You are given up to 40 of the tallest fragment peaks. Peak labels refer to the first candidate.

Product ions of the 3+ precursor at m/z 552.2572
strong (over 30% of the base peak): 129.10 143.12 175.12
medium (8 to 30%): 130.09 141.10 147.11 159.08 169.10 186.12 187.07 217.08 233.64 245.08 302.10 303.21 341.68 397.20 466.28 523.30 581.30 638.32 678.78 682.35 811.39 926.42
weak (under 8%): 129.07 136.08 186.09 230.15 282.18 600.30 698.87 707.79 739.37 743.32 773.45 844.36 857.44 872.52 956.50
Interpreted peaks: {"y1": 175.12, "y2": 303.21, "y3": 466.28, "y3 2+": 233.64, "y4": 581.30, "y5": 682.35, "y5 2+": 341.68, "y6": 811.39, "y7": 926.42, "y11 2+": 678.78, "b5": 600.30, "b7": 844.36, "y6-H2O 2+": 397.20, "b2-NH3": 282.18, "b2-H2O 2+": 141.10, "a1": 143.12, "int(DA-CO)": 159.08, "int(DA)": 187.07, "int(TD)": 217.08, "int(DE)": 245.08, "int(DAD)": 302.10, "immonium Y": 136.08}
Sequence: (cam)-LKDADEDETDYKR
Probability correct: 0.45
Close rivals: LK(cam)DADEDETDYKR (0.25)
Same sequence; the site is what is uncertain.

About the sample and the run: Conditions of this sample: organism: SEM1b microbial consortium (Ruminiclostridium thermocellum, Coprothermobacter proteolyticus, Methanothermobacter thermautotrophicus and others); material: cells from culture; medium: spruce cellulose medium; time: 23 h. The digestion used trypsin. Measured on Q Exactive (HCD).